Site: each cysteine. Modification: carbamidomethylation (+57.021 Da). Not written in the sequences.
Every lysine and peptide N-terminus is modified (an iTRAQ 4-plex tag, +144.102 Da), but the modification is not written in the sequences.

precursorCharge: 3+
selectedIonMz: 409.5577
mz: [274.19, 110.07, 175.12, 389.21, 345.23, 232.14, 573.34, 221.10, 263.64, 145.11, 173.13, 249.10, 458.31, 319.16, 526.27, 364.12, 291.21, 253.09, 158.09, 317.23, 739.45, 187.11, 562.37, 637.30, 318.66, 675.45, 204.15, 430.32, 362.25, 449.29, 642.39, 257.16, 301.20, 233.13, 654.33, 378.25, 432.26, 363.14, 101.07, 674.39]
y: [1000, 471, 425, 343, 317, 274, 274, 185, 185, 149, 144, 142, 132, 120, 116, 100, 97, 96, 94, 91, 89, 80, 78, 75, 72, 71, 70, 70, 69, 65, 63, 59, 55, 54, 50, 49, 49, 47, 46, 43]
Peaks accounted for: 274.19 -> y2 | 110.07 -> imm(H) | 175.12 -> y1 | 389.21 -> y3 | 345.23 -> b2 | 232.14 -> b1 | 573.34 -> b4 | 263.64 -> y4^2 | 145.11 -> tag ion | 458.31 -> b3 | 319.16 -> y5-NH3^2 | 526.27 -> y4 | 253.09 -> HD internal | 158.09 -> y1-NH3 | 317.23 -> a2 | 637.30 -> y5-NH3 | 318.66 -> y5-H2O^2 | 204.15 -> a1 | 430.32 -> a3 | 257.16 -> y2-NH3 | 654.33 -> y5 | 101.07 -> imm(Q)
Call: SILDQHDVR [99%]
Formula: C49[13C]3H87N16[15N]O17 | Calculated monoisotopic mass: 1225.6537 Da | Explained intensity: 75% | Bond coverage: 8 of 8 | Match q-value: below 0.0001 | From protein: Prostamide/prostaglandin F synthase (Prxl2b, Q9DB60) | Location: 59-67 | Stretches of unproven order: none

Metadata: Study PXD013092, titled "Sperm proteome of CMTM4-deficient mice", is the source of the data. The sample comes from Mus musculus. Experimental condition: material: sperm; itraq mix: Cmtm4 knockout and wild type. Protein digestion was performed with trypsin. Run on Q Exactive.